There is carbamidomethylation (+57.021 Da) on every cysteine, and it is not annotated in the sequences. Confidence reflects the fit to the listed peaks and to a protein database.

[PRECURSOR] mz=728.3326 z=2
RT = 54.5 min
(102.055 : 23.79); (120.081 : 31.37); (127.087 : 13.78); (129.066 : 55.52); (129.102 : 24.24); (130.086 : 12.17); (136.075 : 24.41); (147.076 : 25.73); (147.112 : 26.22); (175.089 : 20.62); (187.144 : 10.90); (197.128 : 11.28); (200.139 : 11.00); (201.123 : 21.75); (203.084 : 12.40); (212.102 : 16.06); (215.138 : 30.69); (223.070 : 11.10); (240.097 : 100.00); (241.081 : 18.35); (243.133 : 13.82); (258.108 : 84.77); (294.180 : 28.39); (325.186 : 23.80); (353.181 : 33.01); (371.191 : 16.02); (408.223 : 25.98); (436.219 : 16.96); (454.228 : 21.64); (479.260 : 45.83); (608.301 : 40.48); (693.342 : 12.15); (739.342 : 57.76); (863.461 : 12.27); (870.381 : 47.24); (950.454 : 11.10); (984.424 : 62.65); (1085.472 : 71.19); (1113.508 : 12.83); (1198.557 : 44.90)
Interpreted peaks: y1 +K = 147.112 | y2 +F = 294.180 | y3 +N = 408.223 | y4 +A = 479.260 | y5 +E = 608.301 | y6 +M = 739.342 | y7 +M = 870.381 | y8 +N = 984.424 | y9 +T = 1085.472 | y10 +L = 1198.557 | b2 +EQ = 258.108 | b3 +L = 371.191 | y1-H2O = 129.102 | y1-NH3 = 130.086 | b2-H2O = 240.097 | b2-NH3 = 241.081 | b3-H2O = 353.181 | b4-H2O = 454.228 | a1 = 102.055 | int. LT-CO = 187.144 | int. LT-H2O = 197.128 | int. LT = 215.138 | immonium F = 120.081
First choice: EQLTNMMEANFK (very strong, 99%)
Elemental formula: C61H98N16O21S2
Error: -1.9 ppm
Matched intensity: 73%
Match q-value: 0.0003
Neutral mass: 1454.651 Da

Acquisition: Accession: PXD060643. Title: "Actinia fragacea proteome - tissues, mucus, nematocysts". The sample analysed here came from Actinia fragacea. Sample details: material: nematocysts; extract: SDT buffer protein extract, trypsin digest. The digesting enzyme was trypsin. Instrument used: Q Exactive HF.